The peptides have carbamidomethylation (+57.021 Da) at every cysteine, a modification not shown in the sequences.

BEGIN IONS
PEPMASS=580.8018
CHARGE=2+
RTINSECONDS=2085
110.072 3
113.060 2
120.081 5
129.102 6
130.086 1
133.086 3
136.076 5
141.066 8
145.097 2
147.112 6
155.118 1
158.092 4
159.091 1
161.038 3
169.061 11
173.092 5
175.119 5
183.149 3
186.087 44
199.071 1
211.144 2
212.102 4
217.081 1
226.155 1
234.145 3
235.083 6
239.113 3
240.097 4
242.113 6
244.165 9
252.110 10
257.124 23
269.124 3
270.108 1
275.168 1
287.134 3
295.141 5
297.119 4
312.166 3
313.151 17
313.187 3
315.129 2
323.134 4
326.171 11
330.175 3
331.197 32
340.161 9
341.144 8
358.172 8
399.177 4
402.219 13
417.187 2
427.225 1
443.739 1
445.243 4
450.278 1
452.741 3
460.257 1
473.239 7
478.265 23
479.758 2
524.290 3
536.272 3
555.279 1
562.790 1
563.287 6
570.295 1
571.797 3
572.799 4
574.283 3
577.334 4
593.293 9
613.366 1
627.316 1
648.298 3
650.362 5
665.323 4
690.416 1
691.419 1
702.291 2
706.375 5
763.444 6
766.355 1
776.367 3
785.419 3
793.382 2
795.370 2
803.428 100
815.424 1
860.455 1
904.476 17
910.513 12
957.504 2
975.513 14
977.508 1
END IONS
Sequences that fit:
* ANATPLDFPSK (prob. 0.99)
Modifications: none
Elemental formula: C52H81N13O17
Error: +1.5 ppm
From protein: Splicing factor 1 (SF1, Q15637)
Location: 5-15
Organism: Homo sapiens
Observed mass: 1159.589 Da
Labelled peaks:
ion	m/z
y1	147.112
y2	234.145
y3	331.197
y4	478.265
y5	593.293
y6	706.375
y7	803.428
y7++	402.219
y8	904.476
y8++	452.741
y9	975.513
b2	186.087
b3	257.124
b4	358.172
y1-H2O	129.102
y1-NH3	130.086
y3-H2O	313.187
y4-H2O	460.257
y7-H2O	785.419
y8-H2O++	443.739
y9-H2O	957.504
y10-H2O++	536.272
b2-NH3	169.061
b3-H2O	239.113
b3-NH3	240.097
b4-H2O	340.161
b4-NH3	341.144
b7-H2O	665.323
a2	158.092
a4	330.175
p-H2O++	571.797
internal AT-CO	145.097
internal AT	173.092
internal PL-CO	183.149
internal PL	211.144
internal NAT-H2O	269.124
internal NAT	287.134
internal PLD	326.171
internal PLDF	473.239
internal PLDFP	570.295
Imm-F	120.081

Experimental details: The sample material stems from Homo sapiens. Fragmented by HCD.